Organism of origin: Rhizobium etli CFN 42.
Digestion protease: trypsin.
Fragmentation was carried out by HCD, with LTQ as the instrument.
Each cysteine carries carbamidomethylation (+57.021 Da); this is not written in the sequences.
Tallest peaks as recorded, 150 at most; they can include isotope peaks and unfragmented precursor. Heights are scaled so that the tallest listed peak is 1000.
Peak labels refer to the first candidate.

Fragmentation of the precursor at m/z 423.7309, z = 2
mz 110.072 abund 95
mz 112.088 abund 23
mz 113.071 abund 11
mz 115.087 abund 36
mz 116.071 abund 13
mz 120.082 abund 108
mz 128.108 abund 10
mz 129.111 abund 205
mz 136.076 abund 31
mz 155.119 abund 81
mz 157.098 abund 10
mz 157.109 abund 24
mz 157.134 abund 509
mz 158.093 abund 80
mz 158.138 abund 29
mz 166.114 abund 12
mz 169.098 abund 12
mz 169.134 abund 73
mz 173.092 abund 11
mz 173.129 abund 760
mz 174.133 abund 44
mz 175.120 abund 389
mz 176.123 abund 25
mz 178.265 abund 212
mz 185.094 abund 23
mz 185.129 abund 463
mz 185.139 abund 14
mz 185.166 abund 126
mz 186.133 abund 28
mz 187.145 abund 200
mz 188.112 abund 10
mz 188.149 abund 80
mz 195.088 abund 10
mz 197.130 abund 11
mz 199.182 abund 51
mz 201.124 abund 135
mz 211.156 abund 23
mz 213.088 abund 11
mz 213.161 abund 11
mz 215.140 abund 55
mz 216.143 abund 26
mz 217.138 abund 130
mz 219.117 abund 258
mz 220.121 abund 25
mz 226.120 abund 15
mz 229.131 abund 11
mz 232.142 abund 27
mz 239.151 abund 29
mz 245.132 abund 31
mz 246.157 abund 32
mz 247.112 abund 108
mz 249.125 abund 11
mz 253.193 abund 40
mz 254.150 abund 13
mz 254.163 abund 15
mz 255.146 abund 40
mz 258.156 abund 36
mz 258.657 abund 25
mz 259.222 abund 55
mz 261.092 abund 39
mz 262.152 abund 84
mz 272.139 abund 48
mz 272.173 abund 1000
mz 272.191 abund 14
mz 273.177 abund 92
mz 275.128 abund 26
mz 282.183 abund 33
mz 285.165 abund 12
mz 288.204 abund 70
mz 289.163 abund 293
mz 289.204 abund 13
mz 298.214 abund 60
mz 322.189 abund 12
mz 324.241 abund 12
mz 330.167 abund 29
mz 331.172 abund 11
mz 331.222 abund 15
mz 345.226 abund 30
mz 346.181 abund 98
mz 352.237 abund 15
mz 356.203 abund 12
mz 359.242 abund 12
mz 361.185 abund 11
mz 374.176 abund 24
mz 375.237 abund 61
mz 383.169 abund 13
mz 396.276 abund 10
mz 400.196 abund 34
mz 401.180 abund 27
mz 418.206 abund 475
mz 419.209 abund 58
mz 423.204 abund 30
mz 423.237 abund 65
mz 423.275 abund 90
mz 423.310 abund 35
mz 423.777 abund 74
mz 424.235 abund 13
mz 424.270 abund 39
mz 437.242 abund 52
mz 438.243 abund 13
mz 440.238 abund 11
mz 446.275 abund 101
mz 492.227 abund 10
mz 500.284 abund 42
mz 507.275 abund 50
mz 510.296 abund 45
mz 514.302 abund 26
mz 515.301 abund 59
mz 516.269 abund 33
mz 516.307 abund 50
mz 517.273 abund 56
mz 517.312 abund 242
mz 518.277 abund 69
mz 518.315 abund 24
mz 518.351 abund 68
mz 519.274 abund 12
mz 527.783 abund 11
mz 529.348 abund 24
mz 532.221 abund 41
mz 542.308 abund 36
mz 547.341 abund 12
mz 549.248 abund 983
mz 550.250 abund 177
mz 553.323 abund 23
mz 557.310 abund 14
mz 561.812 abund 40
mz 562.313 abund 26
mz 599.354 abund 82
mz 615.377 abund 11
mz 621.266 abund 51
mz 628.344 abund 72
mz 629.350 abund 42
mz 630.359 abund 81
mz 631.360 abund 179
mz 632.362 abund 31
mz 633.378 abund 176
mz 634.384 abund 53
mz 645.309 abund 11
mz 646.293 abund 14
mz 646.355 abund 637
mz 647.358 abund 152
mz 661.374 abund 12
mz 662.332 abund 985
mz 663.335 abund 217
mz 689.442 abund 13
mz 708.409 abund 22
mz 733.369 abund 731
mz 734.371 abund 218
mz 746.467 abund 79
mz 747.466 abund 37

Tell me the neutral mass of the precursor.
The expression (m/z − 1.00728) × 2 evaluates to 845.447 Da.

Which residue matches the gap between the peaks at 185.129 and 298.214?
The two peaks differ by 113.085; this matches leucine or isoleucine (L/I), residue mass 113.084.

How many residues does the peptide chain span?
Residue count: 8.

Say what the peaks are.
175.120 = y1, 232.142 = y2, 289.163 = y3, 418.206 = y4, 549.248 = y5, 275.128 = y5^2, 662.332 = y6, 733.369 = y7, 185.129 = b2, 298.214 = b3, 157.109 = y1-18, 158.093 = y1-17, 272.139 = y3-17, 400.196 = y4-18, 401.180 = y4-17, 532.221 = y5-17, 645.309 = y6-17, 157.134 = a2, 217.138 = int IM-28, 245.132 = int IM, 261.092 = int ME, 374.176 = int IME, 112.088 = immonium R-17, 158.138 = a2 M+1, 176.123 = y1 M+1, 186.133 = b2 M+1, 419.209 = y4 M+1, 550.250 = y5 M+1, 663.335 = y6 M+1, 734.371 = y7 M+1

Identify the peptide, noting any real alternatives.
IAIMEGGR 99%

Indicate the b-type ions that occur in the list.
b2 and b3.

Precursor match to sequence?
The theoretical value, m/z 423.7287, yields a relative error of +5.1 ppm.